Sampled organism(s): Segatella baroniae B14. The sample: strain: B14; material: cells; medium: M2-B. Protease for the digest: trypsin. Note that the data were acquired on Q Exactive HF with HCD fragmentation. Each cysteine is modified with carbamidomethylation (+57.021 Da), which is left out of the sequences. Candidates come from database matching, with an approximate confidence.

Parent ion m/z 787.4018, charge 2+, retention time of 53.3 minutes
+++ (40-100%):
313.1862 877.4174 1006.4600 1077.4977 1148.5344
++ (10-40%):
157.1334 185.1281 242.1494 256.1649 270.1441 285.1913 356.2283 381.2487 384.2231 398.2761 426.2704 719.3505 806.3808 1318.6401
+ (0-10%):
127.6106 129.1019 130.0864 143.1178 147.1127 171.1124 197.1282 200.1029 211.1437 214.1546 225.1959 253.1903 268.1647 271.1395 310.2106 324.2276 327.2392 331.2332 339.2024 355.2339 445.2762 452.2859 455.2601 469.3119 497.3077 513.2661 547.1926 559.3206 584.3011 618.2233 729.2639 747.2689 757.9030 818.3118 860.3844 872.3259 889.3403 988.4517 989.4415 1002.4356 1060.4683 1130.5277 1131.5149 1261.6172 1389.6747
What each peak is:
  147.11 y(1)+
  331.23 y(3)+
  445.28 y(4)+
  559.32 y(5)+
  719.35 y(6)+
  806.38 y(7)+
  877.42 y(8)+
  1006.46 y(9)+
  1077.50 y(10)+
  1148.53 y(11)+
  1261.62 y(12)+
  1318.64 y(13)+
  1389.67 y(14)+
  185.13 b(2)+
  256.16 b(3)+
  313.19 b(4)+
  426.27 b(5)+
  497.31 b(6)+
  129.10 y(1)-H2O+
  130.09 y(1)-NH3+
  860.38 y(8)-NH3+
  988.45 y(9)-H2O+
  989.44 y(9)-NH3+
  1060.47 y(10)-NH3+
  1130.53 y(11)-H2O+
  1131.51 y(11)-NH3+
  157.13 a(2)+
  285.19 a(4)+
  398.28 a(5)+
  469.31 a(6)+
  143.12 int. GI-CO
  171.11 int. GI
  242.15 int. LAG
  355.23 int. LAGI
Best match: ALAGIAAEASCNNAIK
Conf.: almost certain
Also possible: nothing close
Modified residues: only the fixed ones
Chemical formula: C65H112N20O23S
Calculated monoisotopic mass: 1572.7930 Da
Intensity explained: 76%
Bonds covered: 13 of 15
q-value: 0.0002
Observed mass: 1572.789 Da
Residues the ladder does not order: A1-L2, A14-I15